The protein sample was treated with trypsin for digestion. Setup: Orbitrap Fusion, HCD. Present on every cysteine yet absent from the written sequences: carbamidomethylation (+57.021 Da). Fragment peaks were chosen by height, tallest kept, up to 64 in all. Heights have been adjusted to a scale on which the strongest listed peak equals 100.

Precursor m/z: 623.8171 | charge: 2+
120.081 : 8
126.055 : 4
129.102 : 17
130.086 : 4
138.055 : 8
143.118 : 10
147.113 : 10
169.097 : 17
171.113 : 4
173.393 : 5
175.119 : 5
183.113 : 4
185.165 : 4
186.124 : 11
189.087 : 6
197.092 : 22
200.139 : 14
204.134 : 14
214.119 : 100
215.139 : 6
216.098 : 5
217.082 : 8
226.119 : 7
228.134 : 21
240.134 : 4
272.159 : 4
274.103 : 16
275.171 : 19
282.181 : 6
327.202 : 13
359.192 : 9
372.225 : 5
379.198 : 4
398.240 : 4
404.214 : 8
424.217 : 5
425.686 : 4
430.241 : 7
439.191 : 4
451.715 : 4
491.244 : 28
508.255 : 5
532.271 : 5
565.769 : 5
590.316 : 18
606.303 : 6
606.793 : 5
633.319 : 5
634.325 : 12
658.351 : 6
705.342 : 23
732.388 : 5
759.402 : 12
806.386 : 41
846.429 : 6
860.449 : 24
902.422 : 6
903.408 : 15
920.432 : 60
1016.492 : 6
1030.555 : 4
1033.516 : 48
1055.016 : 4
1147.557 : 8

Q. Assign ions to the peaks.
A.
147.11: y(1)
204.13: y(2)
275.17: y(3)
404.21: y(4)
491.24: y(5)
590.32: y(6)
705.34: y(7)
806.39: y(8)
920.43: y(9)
1033.52: y(10)
1147.56: y(11)
214.12: b(2)
327.20: b(3)
129.10: y(1)-H2O
130.09: y(1)-NH3
902.42: y(9)-H2O
903.41: y(9)-NH3
451.72: y(9)-H2O(2+)
1016.49: y(10)-NH3
508.26: y(10)-H2O(2+)
565.77: y(11)-NH3(2+)
197.09: b(2)-NH3
424.22: b(4)-NH3
186.12: a(2)
189.09: int(TD-CO)
200.14: int(NL-CO)
216.10: int(NT)
217.08: int(TD)
228.13: int(NL)

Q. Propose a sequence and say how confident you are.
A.
1. VNLNTDVSEAGK, probability 99%

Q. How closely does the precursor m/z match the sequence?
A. Computed m/z 623.8173, giving -0.4 ppm error.

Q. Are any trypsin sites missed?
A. Missed cleavages: none.

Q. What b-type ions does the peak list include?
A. b2 and b3.

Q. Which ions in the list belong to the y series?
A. y1, y2, y3, y4, y5, y6, y7, y8, y9, y10 and y11.